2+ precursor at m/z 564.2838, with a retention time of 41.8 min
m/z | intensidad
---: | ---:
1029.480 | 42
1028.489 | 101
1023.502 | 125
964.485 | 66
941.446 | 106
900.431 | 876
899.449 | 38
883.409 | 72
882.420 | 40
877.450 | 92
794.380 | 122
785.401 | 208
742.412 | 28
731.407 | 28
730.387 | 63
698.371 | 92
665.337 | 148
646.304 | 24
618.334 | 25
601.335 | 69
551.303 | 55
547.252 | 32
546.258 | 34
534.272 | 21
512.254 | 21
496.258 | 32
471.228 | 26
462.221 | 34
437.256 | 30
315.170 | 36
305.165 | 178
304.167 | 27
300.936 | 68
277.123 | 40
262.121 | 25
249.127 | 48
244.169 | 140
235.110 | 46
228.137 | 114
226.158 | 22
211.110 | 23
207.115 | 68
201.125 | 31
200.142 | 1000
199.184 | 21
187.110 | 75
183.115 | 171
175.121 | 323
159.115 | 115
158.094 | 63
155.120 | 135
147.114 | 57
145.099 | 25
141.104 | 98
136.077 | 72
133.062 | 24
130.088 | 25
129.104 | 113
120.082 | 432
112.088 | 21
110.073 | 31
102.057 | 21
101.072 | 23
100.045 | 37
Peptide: VSFETM[Oxidation]LER - secure, 99%
Molecular formula: C48H78N12O17S | Intensity explained: 30% | Bond coverage: 6 of 8 | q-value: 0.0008 | Neutral mass: 1126.553 Da | Residues whose order the peaks leave open: T5-L7
Fragment matches:
mz,ion
102.057,E immonium
112.088,R-NH3 immonium
120.082,F immonium
158.094,y1-NH3
159.115,a2
175.121,y1
187.110,b2
304.167,y2
462.221,y7-H2O^2
471.228,y7^2
546.258,b5-H2O
601.335,y5-CH4SO
665.337,y5
730.387,y6-CH4SO
794.380,y6
877.450,y7-CH4SO
941.446,y7
964.485,y8-CH4SO
1028.489,y8
Likely interfering peptide: NINSFNYVR (2+), giving b2 228.137, y3 437.256, y4 551.303, y5 698.371, y6 785.401, y7 899.449

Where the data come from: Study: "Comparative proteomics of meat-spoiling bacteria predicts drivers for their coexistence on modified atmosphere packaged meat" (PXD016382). Cleavage enzyme: trypsin. MS instrument: Q Exactive HF-X | fragmentation: HCD.